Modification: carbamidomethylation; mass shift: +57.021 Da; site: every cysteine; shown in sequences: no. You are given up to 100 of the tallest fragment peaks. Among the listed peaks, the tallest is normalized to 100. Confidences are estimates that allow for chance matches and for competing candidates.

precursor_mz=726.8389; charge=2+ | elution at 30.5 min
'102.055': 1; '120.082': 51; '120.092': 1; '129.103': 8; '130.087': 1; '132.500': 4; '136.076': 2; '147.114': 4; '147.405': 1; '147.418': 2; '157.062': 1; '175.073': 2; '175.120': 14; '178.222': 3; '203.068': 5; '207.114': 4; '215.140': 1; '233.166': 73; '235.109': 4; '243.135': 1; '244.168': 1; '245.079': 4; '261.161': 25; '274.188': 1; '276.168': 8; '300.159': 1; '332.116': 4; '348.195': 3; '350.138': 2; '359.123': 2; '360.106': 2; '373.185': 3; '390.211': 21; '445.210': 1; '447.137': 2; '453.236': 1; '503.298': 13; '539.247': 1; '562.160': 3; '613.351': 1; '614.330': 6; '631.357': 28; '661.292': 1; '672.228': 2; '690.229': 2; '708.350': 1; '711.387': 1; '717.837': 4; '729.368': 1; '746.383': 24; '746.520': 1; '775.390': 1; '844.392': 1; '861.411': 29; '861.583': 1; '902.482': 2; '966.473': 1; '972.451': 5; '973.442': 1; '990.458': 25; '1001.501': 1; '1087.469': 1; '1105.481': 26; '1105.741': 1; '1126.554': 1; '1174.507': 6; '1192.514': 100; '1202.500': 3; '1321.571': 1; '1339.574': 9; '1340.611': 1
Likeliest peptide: LFSDEDDRQINT, probability 95%
Calculated monoisotopic mass: 1451.6529 Da
Share of listed intensity explained: 79%
Bonds covered: 7 of 11
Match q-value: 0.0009
Measured neutral mass: 1451.663 Da
Peptide ends: one end was not made by the enzyme
Stretches of unproven order: R8-T12
Ion assignments: 102.06 [y1-H2O], 120.08 [F immonium], 175.07 [internal SD-CO], 203.07 [internal SD], 207.11 [internal FS-CO], 233.17 [a2], 235.11 [internal FS], 245.08 [internal DE], 261.16 [b2], 332.12 [internal SDE], 348.20 [b3], 350.14 [internal FSD], 360.11 [internal DED], 445.21 [b4-H2O], 447.14 [internal SDED], 613.35 [y5-H2O], 614.33 [y5-NH3], 631.36 [y5], 661.29 [y11-H2O(2+)], 717.84 [precursor-H2O(2+)], 746.38 [y6], 844.39 [y7-NH3], 861.41 [y7], 972.45 [y8-H2O], 973.44 [y8-H2O iso1], 990.46 [y8], 1087.47 [y9-H2O], 1105.48 [y9], 1174.51 [y10-H2O], 1192.51 [y10], 1321.57 [y11-H2O], 1339.57 [y11]

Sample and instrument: Tandem mass spectra were obtained on Orbitrap Fusion ETD by means of HCD fragmentation. Sample: chemically synthesised peptides.